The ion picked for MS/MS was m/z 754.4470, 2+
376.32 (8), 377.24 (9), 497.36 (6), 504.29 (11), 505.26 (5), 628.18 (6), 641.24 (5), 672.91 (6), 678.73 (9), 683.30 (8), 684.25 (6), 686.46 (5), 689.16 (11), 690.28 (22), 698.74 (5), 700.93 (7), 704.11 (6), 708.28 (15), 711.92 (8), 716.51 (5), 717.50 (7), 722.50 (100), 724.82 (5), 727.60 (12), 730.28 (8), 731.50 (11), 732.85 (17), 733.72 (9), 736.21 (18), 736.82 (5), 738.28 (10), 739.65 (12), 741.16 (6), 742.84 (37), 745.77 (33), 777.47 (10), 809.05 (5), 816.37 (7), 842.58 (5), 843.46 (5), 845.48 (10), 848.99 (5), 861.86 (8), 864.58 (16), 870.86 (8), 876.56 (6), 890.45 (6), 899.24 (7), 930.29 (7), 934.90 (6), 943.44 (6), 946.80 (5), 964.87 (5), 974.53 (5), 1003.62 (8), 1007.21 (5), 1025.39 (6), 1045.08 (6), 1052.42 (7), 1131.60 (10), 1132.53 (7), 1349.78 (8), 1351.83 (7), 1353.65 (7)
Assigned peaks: [(376.32, "y1"), (377.24, "b1"), (731.50, "b4"), (745.77, "precursor-18(2+)"), (777.47, "y5"), (845.48, "b5"), (890.45, "y6"), (974.53, "b6"), (1003.62, "y7"), (1131.60, "y8")]
What it could be:
  (tmt)-FQIINEASK(tmt) [0.90]
Calculated mass: 1506.8812 Da; Share of listed intensity explained: 17%; Bonds covered: 7 of 8; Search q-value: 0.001; Protein: Neutral alpha-glucosidase C (GANC, Q8TET4); Residues: 59-67; Order not shown by the fragments: A7-S8

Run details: The sample was obtained from Homo sapiens. Conditions of this sample: fraction: 18. Enzyme used for proteolysis: trypsin. Run on Orbitrap Fusion Lumos, fragmented with CID. Fragment tolerance: 0.5 m/z.